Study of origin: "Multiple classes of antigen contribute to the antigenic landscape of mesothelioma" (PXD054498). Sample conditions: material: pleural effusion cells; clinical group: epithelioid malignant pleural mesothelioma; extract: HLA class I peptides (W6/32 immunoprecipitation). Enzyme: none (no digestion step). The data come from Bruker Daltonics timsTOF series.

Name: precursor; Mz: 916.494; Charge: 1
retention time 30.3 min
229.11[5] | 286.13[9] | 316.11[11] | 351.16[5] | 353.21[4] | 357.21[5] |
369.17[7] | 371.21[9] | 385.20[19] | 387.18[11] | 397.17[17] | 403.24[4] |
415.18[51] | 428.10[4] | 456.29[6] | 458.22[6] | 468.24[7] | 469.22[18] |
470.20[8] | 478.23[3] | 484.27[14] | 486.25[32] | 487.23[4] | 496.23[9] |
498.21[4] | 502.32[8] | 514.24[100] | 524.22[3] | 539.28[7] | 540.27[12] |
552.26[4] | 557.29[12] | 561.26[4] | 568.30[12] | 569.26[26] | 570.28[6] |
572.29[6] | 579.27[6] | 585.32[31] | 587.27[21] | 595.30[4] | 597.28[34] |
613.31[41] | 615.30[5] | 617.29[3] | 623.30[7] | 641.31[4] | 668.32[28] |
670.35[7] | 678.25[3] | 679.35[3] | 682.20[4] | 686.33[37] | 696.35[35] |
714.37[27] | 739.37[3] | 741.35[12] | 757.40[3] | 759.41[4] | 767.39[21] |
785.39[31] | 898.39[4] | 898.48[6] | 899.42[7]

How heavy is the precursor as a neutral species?
Multiplying (m/z − 1.00728) by 1 gives a neutral mass of 915.487 Da.

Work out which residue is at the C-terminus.
Leucine or isoleucine, L/I.

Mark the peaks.
229.11 is b2, 286.13 is b3, 316.11 is int. EGE, 385.20 is int. GEVV, 387.18 is a4, 397.17 is b4-H2O, 403.24 is y4, 415.18 is b4, 486.25 is a5, 496.23 is b5-H2O, 502.32 is y5, 514.24 is b5, 585.32 is a6, 595.30 is b6-H2O, 613.31 is b6, 670.35 is y7-H2O, 696.35 is b7-H2O, 714.37 is b7, 757.40 is a8, 767.39 is b8-H2O, 785.39 is b8, 898.48 is prec-H2O

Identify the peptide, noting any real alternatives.
VEGEVVTAL (very strong)

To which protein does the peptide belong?
Actin-binding LIM protein 1 (ABLIM1, O14639), residues 165 to 173.

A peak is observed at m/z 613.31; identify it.
The m/z 613.31 peak is b6, meaning the first 6 residues (VEGEVV), charge 1+.